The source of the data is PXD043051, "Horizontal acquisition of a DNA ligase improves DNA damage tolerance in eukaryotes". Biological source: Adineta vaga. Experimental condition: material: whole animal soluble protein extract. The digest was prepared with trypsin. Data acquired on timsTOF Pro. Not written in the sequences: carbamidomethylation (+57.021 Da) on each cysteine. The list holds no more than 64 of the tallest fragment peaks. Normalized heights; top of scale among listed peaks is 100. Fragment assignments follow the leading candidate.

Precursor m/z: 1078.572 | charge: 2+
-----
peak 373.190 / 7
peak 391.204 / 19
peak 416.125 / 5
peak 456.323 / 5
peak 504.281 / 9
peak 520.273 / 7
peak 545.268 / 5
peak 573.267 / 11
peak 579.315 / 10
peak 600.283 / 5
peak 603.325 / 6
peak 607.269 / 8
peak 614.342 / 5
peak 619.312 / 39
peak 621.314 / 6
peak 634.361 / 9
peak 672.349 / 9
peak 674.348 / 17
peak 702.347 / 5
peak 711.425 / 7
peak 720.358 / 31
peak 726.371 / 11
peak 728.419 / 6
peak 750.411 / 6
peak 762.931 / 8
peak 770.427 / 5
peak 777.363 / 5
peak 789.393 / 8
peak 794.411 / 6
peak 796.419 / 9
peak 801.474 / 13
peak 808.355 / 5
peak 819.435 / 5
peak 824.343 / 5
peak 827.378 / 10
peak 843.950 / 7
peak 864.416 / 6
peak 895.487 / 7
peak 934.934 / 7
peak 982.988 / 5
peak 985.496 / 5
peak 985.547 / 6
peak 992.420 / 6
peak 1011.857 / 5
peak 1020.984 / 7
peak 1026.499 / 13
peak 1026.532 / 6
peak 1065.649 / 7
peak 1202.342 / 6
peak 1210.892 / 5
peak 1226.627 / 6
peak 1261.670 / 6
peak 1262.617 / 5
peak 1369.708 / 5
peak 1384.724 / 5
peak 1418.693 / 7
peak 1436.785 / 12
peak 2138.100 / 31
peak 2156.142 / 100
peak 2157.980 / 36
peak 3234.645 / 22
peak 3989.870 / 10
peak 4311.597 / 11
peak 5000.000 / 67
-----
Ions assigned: 520.273 is y5, 796.419 is y7, 895.487 is y8, 1026.532 is y9, 1226.627 is y11, 1436.785 is y13, 391.204 is b3, 504.281 is b4, 619.312 is b5, 720.358 is b6, 1261.670 is b11, 373.190 is b3-18, 702.347 is b6-18, 2156.142 is precursor
ID: YINIDTPLSIMVYLASNTK - firm
Modifications: none | Molecular formula: C98H158N22O30S | Calculated mass: 2155.1235 Da | Explained intensity: 35% | Cleavages seen: 9 of 18 | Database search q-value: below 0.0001 | Observed mass: 2155.129 Da | Order taken from the database: Y1-N3, P7-L8, S9-I10, Y13-L14, A15-K19